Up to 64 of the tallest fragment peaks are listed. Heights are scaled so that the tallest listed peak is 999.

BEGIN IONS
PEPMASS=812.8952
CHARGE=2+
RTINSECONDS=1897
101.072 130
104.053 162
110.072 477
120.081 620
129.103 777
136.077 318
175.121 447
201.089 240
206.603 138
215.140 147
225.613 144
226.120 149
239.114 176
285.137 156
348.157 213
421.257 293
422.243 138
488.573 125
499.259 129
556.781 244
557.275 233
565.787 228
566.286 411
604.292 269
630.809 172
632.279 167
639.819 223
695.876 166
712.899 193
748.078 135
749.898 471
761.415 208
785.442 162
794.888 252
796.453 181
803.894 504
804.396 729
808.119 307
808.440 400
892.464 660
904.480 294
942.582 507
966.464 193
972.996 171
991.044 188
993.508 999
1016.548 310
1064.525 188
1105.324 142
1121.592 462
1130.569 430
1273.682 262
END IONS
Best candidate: EAFFHTGGIEDFVR
Probability correct: 99%
PTMs: none
Share of listed intensity explained: 45%
From protein: DNA gyrase subunit B (gyrB, A0A8S0WL58)
Location: 255-268
Organism: Acididesulfobacillus acetoxydans
Neutral mass: 1623.776 Da
Peak labels:
993.508,y9
804.396,precursor-17^2
892.464,y8
120.081,Imm-F
803.894,precursor-18^2
110.072,Imm-H
175.121,y1
1130.569,y10
421.257,y3
604.292,a5
556.781,y10-18^2
201.089,b2
557.275,y10-17^2
565.787,y10^2
348.157,b3
630.809,y11-17^2
632.279,b5

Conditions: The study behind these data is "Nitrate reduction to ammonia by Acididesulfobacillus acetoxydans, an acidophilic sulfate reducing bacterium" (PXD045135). Derived from Acididesulfobacillus acetoxydans. The sample: strain: DSM 29876; material: cells; medium: anoxic basal medium with glycerol and yeast extract; time: mid-exponential phase; treatment: sulfate as electron acceptor (20 mM sulfate). The digest was prepared with trypsin. Precursors were fragmented using HCD; instrument: Orbitrap Exploris 480.